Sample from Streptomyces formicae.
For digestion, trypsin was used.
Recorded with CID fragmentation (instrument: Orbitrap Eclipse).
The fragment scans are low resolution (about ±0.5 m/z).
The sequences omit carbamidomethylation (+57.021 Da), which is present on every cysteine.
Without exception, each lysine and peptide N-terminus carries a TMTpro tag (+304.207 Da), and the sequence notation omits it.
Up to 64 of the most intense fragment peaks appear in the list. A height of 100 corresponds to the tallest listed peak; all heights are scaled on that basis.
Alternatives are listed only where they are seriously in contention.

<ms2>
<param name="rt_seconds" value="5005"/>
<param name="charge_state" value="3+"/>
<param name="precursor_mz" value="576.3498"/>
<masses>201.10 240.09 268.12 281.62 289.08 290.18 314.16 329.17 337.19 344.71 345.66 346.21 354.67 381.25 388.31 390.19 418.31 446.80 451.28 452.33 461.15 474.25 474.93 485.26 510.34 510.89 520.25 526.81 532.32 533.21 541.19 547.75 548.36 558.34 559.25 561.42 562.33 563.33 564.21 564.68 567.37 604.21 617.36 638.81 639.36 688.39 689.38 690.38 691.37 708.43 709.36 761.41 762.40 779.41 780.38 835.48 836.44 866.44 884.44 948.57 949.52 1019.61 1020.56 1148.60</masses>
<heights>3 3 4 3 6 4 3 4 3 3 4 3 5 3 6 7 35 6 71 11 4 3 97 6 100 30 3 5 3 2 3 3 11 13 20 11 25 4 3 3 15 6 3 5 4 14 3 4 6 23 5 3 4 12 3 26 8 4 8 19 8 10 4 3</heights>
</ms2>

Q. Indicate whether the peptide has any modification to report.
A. No, nothing to report.

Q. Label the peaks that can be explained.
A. 451.28 y1 +K, 708.43 y3 +EQ, 354.67 y3++, 779.41 y4 +A, 390.19 y4++, 446.80 y5++ +L, 520.25 y6++ +F, 617.36 b3 +QLA, 688.39 b4 +A, 835.48 b5 +F, 418.31 b5++, 948.57 b6 +L, 474.93 b6++, 1019.61 b7 +A, 510.34 b7++, 1148.60 b8 +E, 561.42 y2-H2O, 562.33 y2-NH3, 690.38 y3-H2O, 691.37 y3-NH3, 761.41 y4-H2O, 762.40 y4-NH3, 452.33 y1 isotope, 563.33 y2-NH3 isotope, 689.38 b4 isotope, 709.36 y3 isotope, 780.38 y4 isotope, 836.44 b5 isotope, 949.52 b6 isotope, 1020.56 b7 isotope

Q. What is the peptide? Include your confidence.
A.
* QLAAFLAEQK [almost certain]

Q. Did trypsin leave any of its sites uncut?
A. There are none.

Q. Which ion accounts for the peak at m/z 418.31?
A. The ion at m/z 418.31 is b5++, corresponding to the first 5 residues (QLAAF), charge 2+.

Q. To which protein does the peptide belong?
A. Electron transfer flavoprotein subunit beta (KY5_0897c, A0A291Q352), residues 250 to 259.